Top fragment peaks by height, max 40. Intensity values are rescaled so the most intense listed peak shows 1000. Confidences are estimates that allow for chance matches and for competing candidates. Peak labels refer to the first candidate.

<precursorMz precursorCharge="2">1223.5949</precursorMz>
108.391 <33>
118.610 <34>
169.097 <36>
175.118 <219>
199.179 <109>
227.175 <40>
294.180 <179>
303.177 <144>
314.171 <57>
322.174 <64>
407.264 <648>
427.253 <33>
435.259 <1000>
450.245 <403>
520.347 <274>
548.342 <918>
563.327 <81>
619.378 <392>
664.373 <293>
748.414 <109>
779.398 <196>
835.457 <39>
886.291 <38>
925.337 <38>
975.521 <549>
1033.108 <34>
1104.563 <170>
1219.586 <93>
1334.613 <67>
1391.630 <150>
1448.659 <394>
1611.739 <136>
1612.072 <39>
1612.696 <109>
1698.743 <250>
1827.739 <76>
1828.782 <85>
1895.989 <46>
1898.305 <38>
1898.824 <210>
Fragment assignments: y1 at 175.12, internal LL-CO at 199.18, internal LL at 227.18, a3 at 294.18, y2 at 303.18, internal IAE at 314.17, b3 at 322.17, a4 at 407.26, internal LIAE at 427.25, b4 at 435.26, y3 at 450.25, a5 at 520.35, b5 at 548.34, y4 at 563.33, b6 at 619.38, y5 at 664.37, b7 at 748.41, y6 at 779.40, b8 at 835.46, y8 at 975.52, y9 at 1104.56, y10 at 1219.59, y11 at 1334.61, y12 at 1391.63, y13 at 1448.66, y15 at 1698.74, y17 at 1898.82
What it could be: {"(-17.03)-QPLLIAESYGGDDEPVDTIFQR": "firm"}
Chemical formula: C109H164N26O38; Intensity explained: 91%; Bonds covered: 18 of 21; Organism: Marchantia polymorpha

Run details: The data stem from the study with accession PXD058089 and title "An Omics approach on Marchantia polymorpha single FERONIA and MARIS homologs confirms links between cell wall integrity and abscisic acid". Species sampled: Marchantia polymorpha. Recorded for this sample: run type: fraction series; material: thallus with rhizoids; pooled conditions: Tak-1, Tak-2, Mpfer-1, Mpmri-1; extract: strong cation exchange fractionation; fraction: SCX fraction 5. Enzyme used for proteolysis: trypsin. Peptides were fragmented with HCD and the spectra were recorded on Q Exactive Plus.